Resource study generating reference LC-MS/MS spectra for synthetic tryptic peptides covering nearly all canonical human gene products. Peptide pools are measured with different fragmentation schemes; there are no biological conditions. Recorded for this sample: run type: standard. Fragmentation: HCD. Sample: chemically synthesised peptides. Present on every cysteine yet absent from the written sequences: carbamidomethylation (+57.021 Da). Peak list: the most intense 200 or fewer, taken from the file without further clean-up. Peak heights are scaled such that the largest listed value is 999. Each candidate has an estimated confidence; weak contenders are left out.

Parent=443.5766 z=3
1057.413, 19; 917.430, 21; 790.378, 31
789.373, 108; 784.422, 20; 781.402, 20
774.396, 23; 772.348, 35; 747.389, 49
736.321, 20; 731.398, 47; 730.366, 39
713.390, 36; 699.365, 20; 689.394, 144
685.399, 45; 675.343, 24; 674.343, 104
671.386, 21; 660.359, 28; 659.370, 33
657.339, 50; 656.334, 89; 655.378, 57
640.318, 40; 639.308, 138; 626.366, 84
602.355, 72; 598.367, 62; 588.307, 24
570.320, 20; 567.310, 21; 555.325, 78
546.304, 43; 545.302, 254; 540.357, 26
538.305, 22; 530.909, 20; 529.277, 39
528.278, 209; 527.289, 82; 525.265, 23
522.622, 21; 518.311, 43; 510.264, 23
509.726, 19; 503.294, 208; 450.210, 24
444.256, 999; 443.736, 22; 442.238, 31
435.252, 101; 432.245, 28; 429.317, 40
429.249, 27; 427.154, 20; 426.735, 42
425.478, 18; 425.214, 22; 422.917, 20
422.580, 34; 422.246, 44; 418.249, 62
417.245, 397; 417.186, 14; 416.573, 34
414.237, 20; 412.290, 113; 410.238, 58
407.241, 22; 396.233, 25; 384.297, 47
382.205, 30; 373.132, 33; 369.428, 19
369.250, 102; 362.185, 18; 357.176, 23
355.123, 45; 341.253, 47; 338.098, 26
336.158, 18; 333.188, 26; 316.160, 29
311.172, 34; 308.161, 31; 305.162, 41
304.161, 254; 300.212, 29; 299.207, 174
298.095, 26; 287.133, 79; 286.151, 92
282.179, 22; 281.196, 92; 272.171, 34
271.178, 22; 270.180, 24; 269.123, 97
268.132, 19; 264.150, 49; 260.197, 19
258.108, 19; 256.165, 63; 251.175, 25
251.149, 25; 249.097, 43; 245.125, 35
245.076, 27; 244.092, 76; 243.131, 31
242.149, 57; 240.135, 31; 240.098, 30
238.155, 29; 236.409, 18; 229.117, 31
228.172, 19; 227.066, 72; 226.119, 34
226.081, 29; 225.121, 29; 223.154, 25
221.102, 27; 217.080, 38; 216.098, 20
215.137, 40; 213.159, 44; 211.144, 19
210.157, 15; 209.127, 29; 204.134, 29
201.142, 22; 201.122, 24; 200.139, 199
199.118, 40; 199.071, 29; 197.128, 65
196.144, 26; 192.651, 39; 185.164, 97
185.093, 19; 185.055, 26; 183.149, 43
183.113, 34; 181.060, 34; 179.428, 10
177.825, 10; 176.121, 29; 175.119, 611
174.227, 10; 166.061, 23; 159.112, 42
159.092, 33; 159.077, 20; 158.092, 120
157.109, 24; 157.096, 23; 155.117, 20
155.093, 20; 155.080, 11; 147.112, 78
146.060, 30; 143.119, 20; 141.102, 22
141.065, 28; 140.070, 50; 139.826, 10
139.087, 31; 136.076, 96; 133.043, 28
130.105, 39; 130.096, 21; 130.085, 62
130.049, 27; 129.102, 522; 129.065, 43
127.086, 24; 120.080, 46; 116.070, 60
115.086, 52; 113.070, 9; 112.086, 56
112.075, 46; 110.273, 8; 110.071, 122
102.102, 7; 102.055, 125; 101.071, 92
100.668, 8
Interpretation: AKVIQDEQLER
Confidence in the match: confident, 99%
Precursor mass error: -1.2 ppm | Explained intensity: 43% | Neutral mass: 1327.708 Da | Order not fixed by the main ion series: A1-K2
Fragment matches: 101.071 is imm(Q), 102.055 is imm(E), 112.086 is imm(R-NH3), 141.102 is b3-H2O++, 157.109 is y1-H2O, 158.092 is y1-NH3, 175.119 is y1, 176.121 is y1 iso1, 183.113 is b2-NH3, 185.164 is internal VI-CO, 200.139 is b2, 201.142 is b2 iso1, 209.127 is y3++, 213.159 is internal VI, 215.137 is internal LE-CO, 216.098 is internal QD-CO, 217.080 is internal DE-CO, 225.121 is internal LE-H2O, 227.066 is internal DE-H2O, 228.172 is internal KV, 240.098 is internal EQ-H2O, 242.149 is internal IQ, 243.131 is internal LE, 244.092 is internal QD, 245.076 is internal DE, 258.108 is internal EQ, 264.150 is y4-H2O++, 281.196 is b3-H2O, 282.179 is b3-NH3, 286.151 is y2-H2O, 287.133 is y2-NH3, 299.207 is b3, 300.212 is b3 iso1, 304.161 is y2, 305.162 is y2 iso1, 341.253 is internal KVI, 355.123 is internal QDE-H2O, 357.176 is internal IQD, 373.132 is internal QDE, 384.297 is a4, 412.290 is b4, 417.245 is y3, 418.249 is y3 iso1, 450.210 is y7-H2O++, 527.289 is y4-H2O, 528.278 is y4-NH3, 529.277 is y4-NH3 iso1, 545.302 is y4, 546.304 is y4 iso1, 655.378 is b6, 656.334 is y5-H2O, 657.339 is y5-H2O iso1, 674.343 is y5, 675.343 is y5 iso1, 772.348 is y6-NH3, 784.422 is b7, 789.373 is y6, 790.378 is y6 iso1, 917.430 is y7